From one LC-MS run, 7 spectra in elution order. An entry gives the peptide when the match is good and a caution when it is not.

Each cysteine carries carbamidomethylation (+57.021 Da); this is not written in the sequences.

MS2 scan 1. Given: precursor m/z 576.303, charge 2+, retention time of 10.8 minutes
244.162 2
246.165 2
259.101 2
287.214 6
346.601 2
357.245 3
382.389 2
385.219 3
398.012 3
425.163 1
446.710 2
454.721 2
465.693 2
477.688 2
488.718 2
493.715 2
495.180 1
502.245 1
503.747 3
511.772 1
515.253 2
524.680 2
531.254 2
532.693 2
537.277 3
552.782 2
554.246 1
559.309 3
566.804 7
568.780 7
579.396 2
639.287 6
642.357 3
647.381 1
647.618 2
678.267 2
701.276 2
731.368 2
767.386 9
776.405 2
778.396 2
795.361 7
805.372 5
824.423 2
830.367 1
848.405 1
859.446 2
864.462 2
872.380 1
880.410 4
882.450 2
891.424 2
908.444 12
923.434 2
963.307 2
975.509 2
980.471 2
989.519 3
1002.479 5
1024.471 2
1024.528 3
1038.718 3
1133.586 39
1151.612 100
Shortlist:
1) LRDKEEIPK and an aluminium ion in place of three protons (+23.958 Da), position not fixed by the fragments (confidence 0.90)
Organism: Flavobacterium johnsoniae
Peak annotations:
* 244.162 = y2+
* 357.245 = y3+
* 385.219 = b3+
* 454.721 = b7++
* 639.287 = y5+
* 642.357 = b5+
* 767.386 = y6+
* 795.361 = b6+
* 891.424 = b7-NH3+
* 908.444 = b7+

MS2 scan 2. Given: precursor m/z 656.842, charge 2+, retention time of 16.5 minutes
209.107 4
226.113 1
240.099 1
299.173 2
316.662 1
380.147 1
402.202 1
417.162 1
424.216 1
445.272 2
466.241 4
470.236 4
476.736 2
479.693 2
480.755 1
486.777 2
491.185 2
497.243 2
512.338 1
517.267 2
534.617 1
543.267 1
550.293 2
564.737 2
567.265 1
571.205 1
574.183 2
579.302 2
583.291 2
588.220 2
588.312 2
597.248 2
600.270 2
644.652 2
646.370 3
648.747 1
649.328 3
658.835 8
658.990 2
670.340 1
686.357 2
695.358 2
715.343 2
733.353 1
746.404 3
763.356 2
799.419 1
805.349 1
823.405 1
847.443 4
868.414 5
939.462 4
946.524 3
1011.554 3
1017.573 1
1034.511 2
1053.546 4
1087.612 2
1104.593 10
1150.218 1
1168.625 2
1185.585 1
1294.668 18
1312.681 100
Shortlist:
1) HASAVTTAEALNK (confidence 0.99)
Calculated monoisotopic mass: 1311.6783 Da | Explained intensity: 59% | Backbone bonds with an ion: 8 of 12 | Organism: Flavobacterium johnsoniae | Residues whose order the peaks leave open: T7-E9, L11-K13
Peak annotations:
* 209.107 = b2+
* 445.272 = y4+
* 466.241 = b5+
* 470.236 = b10++
* 579.302 = y12-H2O++
* 588.312 = y12++
* 746.404 = y7+
* 847.443 = y8+
* 868.414 = b9+
* 939.462 = b10+
* 946.524 = y9+
* 1017.573 = y10+
* 1034.511 = b11-H2O+
* 1104.593 = y11+
* 1312.681 = precursor+

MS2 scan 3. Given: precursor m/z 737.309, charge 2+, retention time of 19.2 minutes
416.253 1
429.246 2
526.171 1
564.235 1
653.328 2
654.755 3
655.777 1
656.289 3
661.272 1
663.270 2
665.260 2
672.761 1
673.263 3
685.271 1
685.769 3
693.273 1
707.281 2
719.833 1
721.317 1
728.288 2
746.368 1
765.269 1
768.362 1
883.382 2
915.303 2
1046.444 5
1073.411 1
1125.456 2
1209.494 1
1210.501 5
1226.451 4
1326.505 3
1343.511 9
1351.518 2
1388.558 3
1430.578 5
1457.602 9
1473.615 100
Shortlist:
1) YTYYDDNTPATK plus a sodium ion in place of a proton (+21.982 Da), site not determined (confidence 0.40)
2) something unlisted (confidence 0.60)
Peak annotations:
* 416.253 = y4+
* 655.777 = y11++
* 768.362 = y7+
* 883.382 = y8+
* 1046.444 = y9+
* 1209.494 = y10+
* 1226.451 = b10+
* 1473.615 = precursor+

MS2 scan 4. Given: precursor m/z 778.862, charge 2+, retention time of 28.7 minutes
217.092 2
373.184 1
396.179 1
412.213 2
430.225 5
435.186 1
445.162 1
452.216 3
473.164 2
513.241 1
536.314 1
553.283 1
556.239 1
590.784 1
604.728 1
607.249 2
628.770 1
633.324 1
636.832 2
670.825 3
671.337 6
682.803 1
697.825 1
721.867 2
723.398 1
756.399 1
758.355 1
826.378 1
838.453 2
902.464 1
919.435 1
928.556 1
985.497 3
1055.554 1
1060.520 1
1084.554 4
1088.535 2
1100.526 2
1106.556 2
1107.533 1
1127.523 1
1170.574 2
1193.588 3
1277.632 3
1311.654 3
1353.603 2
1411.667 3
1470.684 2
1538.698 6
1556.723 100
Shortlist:
1) SEFSPLASNATPEGK plus a sodium ion in place of a proton (+21.982 Da), site not determined (confidence 0.40)
2) something unlisted (confidence 0.60)
Peak annotations:
* 435.186 = y4-NH3+
* 452.216 = y4+
* 1088.535 = y11-H2O+
* 1106.556 = y11+
* 1193.588 = y12+
* 1353.603 = b13+

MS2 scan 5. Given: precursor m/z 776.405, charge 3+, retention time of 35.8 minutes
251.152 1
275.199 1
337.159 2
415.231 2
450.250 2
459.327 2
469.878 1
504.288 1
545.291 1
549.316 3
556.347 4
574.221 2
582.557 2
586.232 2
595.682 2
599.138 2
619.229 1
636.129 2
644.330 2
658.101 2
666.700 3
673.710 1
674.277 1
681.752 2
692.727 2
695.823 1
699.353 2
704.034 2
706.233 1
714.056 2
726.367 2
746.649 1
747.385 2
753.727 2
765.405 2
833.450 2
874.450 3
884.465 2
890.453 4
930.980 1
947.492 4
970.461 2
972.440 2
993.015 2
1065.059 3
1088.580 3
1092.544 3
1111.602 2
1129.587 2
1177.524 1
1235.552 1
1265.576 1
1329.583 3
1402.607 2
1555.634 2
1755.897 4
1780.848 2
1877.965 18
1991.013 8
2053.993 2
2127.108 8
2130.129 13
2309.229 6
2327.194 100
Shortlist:
1) AQHLVDIVAYEDVYHN[Deamidated]AIKK (confidence 0.60)
2) something unlisted (confidence 0.40)
Peak annotations:
* 337.159 = b3+
* 450.250 = b4+
* 459.327 = y4+
* 549.316 = b5+
* 726.367 = y12++
* 930.980 = y16-NH3++
* 970.461 = b17++
* 1088.580 = y9+
* 1877.965 = y16+
* 1991.013 = y17+
* 2327.194 = precursor+

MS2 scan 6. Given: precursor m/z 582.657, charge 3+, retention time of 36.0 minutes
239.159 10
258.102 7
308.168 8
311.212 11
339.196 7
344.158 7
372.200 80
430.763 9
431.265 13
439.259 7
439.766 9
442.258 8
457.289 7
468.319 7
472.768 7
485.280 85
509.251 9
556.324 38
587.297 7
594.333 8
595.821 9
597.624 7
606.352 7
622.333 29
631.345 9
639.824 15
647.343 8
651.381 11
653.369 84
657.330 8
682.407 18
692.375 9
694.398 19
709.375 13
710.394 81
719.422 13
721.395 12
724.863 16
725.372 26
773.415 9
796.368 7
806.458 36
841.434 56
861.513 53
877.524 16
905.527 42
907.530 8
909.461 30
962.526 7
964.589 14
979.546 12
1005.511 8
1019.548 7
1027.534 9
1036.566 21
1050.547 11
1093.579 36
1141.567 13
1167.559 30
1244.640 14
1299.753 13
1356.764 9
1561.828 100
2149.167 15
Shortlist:
1) AIIGIHNSVMGPALGGT[Dehydrated]R (confidence 0.85)
2) something unlisted (confidence 0.15)
Calculated monoisotopic mass: 1744.9407 Da | Explained intensity: 64% | Backbone bonds with an ion: 12 of 17 | Residues whose order the peaks leave open: A1-I2, G4-I5, G15-R18
Peak annotations:
* 372.200 = y4+
* 468.319 = b5+
* 485.280 = y5+
* 556.324 = y6+
* 587.297 = b12-NH3++
* 595.821 = b12++
* 622.333 = b13-H2O++
* 631.345 = b13++
* 639.824 = y13++
* 653.369 = y7+
* 692.375 = y8-H2O+
* 710.394 = y8+
* 719.422 = b7+
* 724.863 = y15++
* 806.458 = b8+
* 841.434 = y9+
* 877.524 = a9+
* 905.527 = b9+
* 1019.548 = b10-NH3+
* 1027.534 = y11+
* 1036.566 = b10+
* 1093.579 = b11+
* 1141.567 = y12+
* 1244.640 = b13-NH3+
* 1356.764 = b14-H2O+
* 1561.828 = y16+

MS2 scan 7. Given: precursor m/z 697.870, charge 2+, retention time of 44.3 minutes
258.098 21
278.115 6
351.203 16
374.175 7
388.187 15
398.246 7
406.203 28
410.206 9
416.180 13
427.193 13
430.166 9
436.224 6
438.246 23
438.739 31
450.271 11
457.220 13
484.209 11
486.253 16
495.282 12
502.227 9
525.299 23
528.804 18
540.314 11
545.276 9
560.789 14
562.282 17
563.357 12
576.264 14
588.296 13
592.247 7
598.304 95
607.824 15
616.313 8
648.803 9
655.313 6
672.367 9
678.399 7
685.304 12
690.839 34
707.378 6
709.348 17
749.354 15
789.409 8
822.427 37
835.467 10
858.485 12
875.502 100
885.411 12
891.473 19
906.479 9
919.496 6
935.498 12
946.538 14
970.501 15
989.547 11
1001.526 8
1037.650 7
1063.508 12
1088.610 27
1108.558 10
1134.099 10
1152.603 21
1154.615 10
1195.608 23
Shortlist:
1) ELYNPTNLVFGK (confidence 0.99)
Calculated monoisotopic mass: 1393.7242 Da | Explained intensity: 27% | Backbone bonds with an ion: 6 of 11 | Organism: Flavobacterium johnsoniae | Residues whose order the peaks leave open: E1-L2, P5-N7, F10-K12
Peak annotations:
* 351.203 = y3+
* 388.187 = b3-H2O+
* 406.203 = b3+
* 427.193 = NPTN internal
* 438.246 = y8++
* 450.271 = y4+
* 495.282 = y9++
* 502.227 = b4-H2O+
* 563.357 = y5+
* 858.485 = y8-NH3+
* 875.502 = y8+
* 989.547 = y9+
* 1152.603 = y10+

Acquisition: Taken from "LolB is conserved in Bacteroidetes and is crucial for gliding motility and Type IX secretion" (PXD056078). The sample analysed here came from Flavobacterium johnsoniae. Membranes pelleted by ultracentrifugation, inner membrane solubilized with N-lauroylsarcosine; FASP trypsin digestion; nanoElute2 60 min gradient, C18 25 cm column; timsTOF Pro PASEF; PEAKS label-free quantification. The protease here was trypsin. Measurements were performed with timsTOF Pro as the instrument.